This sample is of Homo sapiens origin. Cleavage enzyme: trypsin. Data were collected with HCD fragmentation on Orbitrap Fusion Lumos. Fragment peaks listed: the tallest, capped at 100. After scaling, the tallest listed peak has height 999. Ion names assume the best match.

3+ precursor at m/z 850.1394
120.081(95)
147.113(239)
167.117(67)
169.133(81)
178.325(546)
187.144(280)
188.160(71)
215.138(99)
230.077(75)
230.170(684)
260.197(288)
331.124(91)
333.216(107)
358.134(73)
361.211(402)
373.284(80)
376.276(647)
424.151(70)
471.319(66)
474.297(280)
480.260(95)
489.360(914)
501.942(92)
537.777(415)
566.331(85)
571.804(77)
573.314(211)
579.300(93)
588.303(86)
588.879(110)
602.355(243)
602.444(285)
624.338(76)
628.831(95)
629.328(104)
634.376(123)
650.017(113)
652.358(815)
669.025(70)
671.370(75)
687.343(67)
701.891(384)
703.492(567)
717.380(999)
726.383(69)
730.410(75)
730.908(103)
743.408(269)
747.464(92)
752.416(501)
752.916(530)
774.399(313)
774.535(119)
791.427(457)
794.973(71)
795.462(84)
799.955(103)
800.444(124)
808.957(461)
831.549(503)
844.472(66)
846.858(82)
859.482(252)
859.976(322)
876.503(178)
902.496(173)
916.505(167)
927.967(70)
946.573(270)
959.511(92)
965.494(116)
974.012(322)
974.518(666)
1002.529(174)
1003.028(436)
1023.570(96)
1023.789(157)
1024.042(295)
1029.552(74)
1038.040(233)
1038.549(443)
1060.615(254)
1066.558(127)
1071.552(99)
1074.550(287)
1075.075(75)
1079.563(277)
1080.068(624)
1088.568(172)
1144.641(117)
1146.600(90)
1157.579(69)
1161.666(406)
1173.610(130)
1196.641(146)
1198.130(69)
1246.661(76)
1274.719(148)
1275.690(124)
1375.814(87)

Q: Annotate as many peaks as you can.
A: 230.170: intact tag; 331.124: internal-TND; 358.134: internal-NDGA; 376.276: y(1); 480.260: b(7)(2+); 489.360: y(2); 537.777: b(8)(2+); 602.444: y(3); 628.831: b(10)-H2O(2+); 629.328: b(10)-NH3(2+); 703.492: y(4); 774.535: y(5); 795.462: y(13)(2+); 831.549: y(6); 844.472: p-NH3(3+); 902.496: b(6); 946.573: y(7); 959.511: b(7); 965.494: b(17)-NH3(2+); 1060.615: y(8); 1074.550: b(8); 1144.641: y(9)-NH3; 1161.666: y(9); 1173.610: b(9); 1375.814: y(11)

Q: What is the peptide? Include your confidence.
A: MIQDGK(tmt)GDVTITNDGATILK(tmt) (prob. 0.99)

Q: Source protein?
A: T-complex protein 1 subunit delta (CCT4, P50991), residues 60 to 79.

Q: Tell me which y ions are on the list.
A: y1, y2, y3, y4, y5, y6, y7, y8, y9, y11 and y13.

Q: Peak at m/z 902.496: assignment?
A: m/z 902.496 corresponds to b(6), i.e. the first 6 residues (MIQDGK), charge 1+.

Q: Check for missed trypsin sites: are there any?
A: missed=1; after K6.